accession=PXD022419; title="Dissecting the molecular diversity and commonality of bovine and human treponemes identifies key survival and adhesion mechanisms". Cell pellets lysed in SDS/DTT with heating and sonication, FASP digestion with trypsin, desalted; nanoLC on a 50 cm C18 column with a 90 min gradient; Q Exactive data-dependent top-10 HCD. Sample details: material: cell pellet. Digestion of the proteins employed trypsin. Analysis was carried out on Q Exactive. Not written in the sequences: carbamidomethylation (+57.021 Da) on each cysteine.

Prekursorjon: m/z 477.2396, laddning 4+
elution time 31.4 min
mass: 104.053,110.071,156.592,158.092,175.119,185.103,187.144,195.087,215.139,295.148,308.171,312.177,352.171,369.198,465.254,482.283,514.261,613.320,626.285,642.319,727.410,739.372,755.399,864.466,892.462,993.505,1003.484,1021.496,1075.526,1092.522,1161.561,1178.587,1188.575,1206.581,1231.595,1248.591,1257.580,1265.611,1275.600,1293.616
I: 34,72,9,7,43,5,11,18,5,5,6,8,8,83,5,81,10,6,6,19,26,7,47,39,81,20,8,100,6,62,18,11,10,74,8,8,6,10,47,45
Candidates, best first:
* ERVEQLHEANSMLGHR	0.99
Chemical formula: C78H128N28O26S
Monoisotopic mass: 1904.9275 Da
Backbone bonds with an ion: 11 of 15
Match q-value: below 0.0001
Observed mass: 1904.929 Da
Interpreted peaks:
175.12 → y1 +R
312.18 → y2 +H
156.59 → y2²⁺
369.20 → y3 +G
185.10 → y3²⁺
482.28 → y4 +L
613.32 → y5 +M
514.26 → b4
642.32 → b5 +Q
755.40 → b6 +L
892.46 → b7 +H
1021.50 → b8 +E
1206.58 → b10 +AN
1293.62 → b11 +S
158.09 → y1-NH3
295.15 → y2-NH3
352.17 → y3-NH3
465.25 → y4-NH3
1003.48 → b8-H2O
1188.58 → b10-H2O
1275.60 → b11-H2O
727.41 → a6
864.47 → a7
993.51 → a8
1178.59 → a10
1265.61 → a11
195.09 → int GH
308.17 → int LGH
104.05 → M immonium
110.07 → H immonium